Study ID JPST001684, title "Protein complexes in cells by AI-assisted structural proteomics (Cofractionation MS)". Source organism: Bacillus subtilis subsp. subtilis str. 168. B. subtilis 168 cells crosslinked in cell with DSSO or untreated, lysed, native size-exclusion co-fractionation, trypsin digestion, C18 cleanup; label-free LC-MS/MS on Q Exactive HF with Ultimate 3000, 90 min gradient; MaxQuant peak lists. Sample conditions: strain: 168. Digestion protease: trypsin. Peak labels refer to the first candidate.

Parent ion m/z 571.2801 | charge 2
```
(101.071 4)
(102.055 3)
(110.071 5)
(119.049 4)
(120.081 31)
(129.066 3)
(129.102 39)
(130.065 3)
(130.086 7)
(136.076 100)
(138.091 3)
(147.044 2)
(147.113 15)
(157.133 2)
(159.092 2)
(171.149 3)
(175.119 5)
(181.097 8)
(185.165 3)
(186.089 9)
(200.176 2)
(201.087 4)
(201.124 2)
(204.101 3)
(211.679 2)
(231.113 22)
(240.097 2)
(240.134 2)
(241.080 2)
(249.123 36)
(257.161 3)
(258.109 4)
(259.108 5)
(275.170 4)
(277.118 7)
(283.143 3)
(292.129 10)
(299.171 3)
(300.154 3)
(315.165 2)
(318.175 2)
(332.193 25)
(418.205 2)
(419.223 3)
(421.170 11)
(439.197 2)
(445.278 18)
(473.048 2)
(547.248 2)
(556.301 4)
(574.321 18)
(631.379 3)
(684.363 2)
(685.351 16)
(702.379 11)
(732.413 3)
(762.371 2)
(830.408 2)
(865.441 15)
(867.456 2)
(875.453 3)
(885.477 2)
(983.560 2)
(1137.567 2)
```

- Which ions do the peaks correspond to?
  147.113	y(1) +K
275.170	y(2) +Q
332.193	y(3) +G
445.278	y(4) +I
574.321	y(5) +E
702.379	y(6) +Q
865.441	y(7) +Y
277.118	b(2) +EF
129.102	y(1)-18
130.086	y(1)-17
257.161	y(2)-18
315.165	y(3)-17
684.363	y(6)-18
685.351	y(6)-17
259.108	b(2)-18
102.055	a(1)
249.123	a(2)
186.089	int. GQ
240.097	int. QE-18
258.109	int. QE
292.129	int. YQ
299.171	int. IGQ
300.154	int. EIG
421.170	int. YQE
439.197	int. FYQ
101.071	Imm-Q
120.081	Imm-F
136.076	Imm-Y

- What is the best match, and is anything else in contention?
  1. EFYQEIGQK [99%]

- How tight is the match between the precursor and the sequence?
  A theoretical m/z of 571.2798 puts the error at +0.4 ppm.

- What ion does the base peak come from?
  m/z 136.076 is assigned as Imm-Y, that is, the immonium ion of tyrosine.